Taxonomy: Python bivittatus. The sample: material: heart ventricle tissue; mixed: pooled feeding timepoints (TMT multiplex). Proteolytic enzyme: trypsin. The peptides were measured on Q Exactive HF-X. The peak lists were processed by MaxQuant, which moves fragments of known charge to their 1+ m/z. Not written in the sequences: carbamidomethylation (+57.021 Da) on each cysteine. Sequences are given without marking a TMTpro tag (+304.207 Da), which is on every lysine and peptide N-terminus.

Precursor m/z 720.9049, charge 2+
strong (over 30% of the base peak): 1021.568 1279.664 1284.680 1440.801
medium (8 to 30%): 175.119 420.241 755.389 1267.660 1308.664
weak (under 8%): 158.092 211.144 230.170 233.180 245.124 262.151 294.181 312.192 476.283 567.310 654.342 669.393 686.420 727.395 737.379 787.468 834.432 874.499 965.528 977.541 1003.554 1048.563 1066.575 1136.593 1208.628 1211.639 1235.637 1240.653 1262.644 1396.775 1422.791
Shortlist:
  DFSTPLTISR (prob. 99%)
PTMs: only the fixed ones; Chemical formula: C58[13C]7H106N14[15N]2O20; Calculated monoisotopic mass: 1439.7945 Da; Error: +0.5 ppm; Backbone bonds with an ion: 8 of 9; From protein: PDZ and LIM domain protein 4 (PDLIM4, A0A9F2R0F8); Position in protein: 22-31; Species: Python bivittatus; Observed mass: 1439.795 Da; Residues the ladder does not order: P5-L6
Fragment assignments:
158.09 y1-NH3
175.12 y1
245.12 y2-NH3
262.15 y2
294.18 TPL-H2O internal
312.19 TPL internal
420.24 b1
476.28 y4
567.31 b2
654.34 b3
669.39 y6-NH3
686.42 y6
727.40 a4
737.38 b4-H2O
755.39 b4
787.47 y7
834.43 b5-H2O
874.50 y8
965.53 b6
1003.55 y9-H2O
1021.57 y9
1048.56 b7-H2O
1066.58 b7
1440.80 p